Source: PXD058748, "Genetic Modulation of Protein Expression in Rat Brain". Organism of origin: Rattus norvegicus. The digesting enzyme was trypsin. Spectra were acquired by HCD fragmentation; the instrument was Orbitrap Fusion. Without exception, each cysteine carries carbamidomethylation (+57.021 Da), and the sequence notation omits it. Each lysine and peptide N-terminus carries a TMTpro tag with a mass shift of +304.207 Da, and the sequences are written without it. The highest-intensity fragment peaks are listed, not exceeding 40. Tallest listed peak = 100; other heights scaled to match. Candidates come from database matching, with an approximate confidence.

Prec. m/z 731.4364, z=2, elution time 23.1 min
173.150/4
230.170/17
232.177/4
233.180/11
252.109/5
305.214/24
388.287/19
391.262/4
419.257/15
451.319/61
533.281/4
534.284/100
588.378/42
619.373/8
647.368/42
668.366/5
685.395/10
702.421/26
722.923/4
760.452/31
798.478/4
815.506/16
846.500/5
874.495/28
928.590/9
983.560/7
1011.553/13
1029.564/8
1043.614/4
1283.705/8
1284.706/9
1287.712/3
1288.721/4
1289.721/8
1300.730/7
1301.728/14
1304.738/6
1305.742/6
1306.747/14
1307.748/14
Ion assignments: 451.319: y1 +K, 588.378: y2 +H, 702.421: y3 +N, 815.506: y4 +L, 928.590: y5 +I, 1043.614: y6 +D, 419.257: b1 +N, 534.284: b2 +D, 647.368: b3 +I, 760.452: b4 +L, 874.495: b5 +N, 1011.553: b6 +H, 685.395: y3-NH3, 798.478: y4-NH3, 391.262: a1, 619.373: a3, 846.500: a5, 983.560: a6, 722.923: precursor-NH3^2, 252.109: int NH, 305.214: cleaved tag
Potential peptides:
1. NDILNHK | firm
PTMs: only the fixed ones
Elemental formula: C52[13C]14H110N14[15N]4O18
Theoretical neutral mass: 1460.8597 Da
Precursor mass error: -1.0 ppm
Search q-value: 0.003
Protein match: Bleomycin hydrolase (Blmh, P70645)
Location: 178-184
Neutral mass: 1460.858 Da